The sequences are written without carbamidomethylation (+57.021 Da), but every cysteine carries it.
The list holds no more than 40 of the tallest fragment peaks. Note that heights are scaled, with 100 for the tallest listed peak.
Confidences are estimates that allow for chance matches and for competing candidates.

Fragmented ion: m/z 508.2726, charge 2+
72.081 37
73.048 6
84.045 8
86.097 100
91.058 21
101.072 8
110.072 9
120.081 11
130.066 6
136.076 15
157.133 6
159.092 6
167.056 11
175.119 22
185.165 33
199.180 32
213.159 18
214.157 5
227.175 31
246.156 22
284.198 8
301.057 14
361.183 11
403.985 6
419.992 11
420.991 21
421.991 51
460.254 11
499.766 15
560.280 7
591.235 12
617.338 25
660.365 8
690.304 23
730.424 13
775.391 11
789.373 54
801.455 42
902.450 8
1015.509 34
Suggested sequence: ILVVDDDAR
Certainty: secure, 99%
Elemental formula: C43H74N12O16 | Error: -3.9 ppm | Intensity explained: 51%
Fragment assignments:
72.081 37 imm(V)
73.048 6 ?
84.045 8 ?
86.097 100 imm(L/I)
91.058 21 ?
101.072 8 ?
110.072 9 ?
120.081 11 ?
130.066 6 ?
136.076 15 ?
157.133 6 ?
159.092 6 ?
167.056 11 ?
175.119 22 y(1)
185.165 33 LV-28 internal
199.180 32 a(2)
213.159 18 LV internal
214.157 5 ?
227.175 31 b(2)
246.156 22 y(2)
284.198 8 ?
301.057 14 ?
361.183 11 y(3)
403.985 6 ?
419.992 11 ?
420.991 21 ?
421.991 51 ?
460.254 11 ?
499.766 15 ?
560.280 7 ?
591.235 12 y(5)
617.338 25 ?
660.365 8 ?
690.304 23 y(6)
730.424 13 ?
775.391 11 ?
789.373 54 y(7)
801.455 42 ?
902.450 8 y(8)
1015.509 34 ?

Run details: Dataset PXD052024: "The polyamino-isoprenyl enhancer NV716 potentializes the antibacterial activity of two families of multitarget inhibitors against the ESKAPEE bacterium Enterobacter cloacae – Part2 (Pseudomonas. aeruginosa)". The sample comes from Pseudomonas aeruginosa BWHPSA046. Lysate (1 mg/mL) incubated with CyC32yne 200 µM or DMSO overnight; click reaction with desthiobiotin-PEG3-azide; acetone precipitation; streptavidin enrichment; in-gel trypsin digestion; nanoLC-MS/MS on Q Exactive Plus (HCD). Recorded for this sample: strain: PAO1; material: total cell lysate; extract: streptavidin enrichment of desthiobiotin-clicked proteins. Protease for the digest: trypsin. The data come from Q Exactive Plus. Processing: isotope clusters collapsed and converted to charge 1; other peaks left as measured.